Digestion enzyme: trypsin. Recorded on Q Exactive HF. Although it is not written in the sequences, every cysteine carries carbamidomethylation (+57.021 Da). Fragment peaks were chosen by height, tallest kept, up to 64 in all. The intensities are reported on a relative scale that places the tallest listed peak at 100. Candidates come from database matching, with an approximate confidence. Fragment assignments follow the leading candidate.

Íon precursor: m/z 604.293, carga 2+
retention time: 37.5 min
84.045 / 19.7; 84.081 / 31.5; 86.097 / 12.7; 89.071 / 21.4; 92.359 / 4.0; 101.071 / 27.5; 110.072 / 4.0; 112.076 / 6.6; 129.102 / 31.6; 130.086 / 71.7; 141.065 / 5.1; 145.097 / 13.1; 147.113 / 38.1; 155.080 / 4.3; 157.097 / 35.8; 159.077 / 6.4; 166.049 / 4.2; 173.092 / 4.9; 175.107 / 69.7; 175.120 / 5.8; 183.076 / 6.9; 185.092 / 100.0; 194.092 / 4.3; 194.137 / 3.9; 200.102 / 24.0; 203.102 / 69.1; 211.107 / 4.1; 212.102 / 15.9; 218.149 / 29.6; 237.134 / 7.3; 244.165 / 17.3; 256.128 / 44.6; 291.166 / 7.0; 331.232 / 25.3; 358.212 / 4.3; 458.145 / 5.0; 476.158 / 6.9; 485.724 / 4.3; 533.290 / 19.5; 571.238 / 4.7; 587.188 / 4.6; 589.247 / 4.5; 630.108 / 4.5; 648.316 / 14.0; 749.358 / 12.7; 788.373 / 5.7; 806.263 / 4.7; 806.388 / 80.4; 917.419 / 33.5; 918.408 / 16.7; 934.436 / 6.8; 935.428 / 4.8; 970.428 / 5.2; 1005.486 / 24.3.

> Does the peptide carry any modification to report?
None to report.

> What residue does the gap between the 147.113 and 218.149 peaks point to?
It works out to 71.036, which fits alanine (A) (residue mass 71.037).

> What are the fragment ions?
147.113,y1
218.149,y2
331.232,y3
533.290,y5
648.316,y6
749.358,y7
806.388,y8
934.436,y9
1005.486,y10
203.102,b2
129.102,y1-H2O
130.086,y1-NH3
788.373,y8-H2O
917.419,y9-NH3
185.092,b2-H2O
256.128,b3-H2O
175.107,a2
141.065,int. GT-H2O
145.097,int. TA-CO
155.080,int. TA-H2O
159.077,int. GT
173.092,int. TA
200.102,int. AQ
84.045,imm. Q-NH3
84.081,imm. K-NH3
86.097,imm. L/I
101.071,imm. Q

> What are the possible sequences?
TTAQGTDSDLAK (firm)

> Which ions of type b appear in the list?
b2.

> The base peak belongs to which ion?
The identity of the m/z 185.092 peak is b2-H2O: the first 2 residues (TT), charge 1+ after loss of water.

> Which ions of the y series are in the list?
y1, y2, y3, y5, y6, y7, y8, y9 and y10.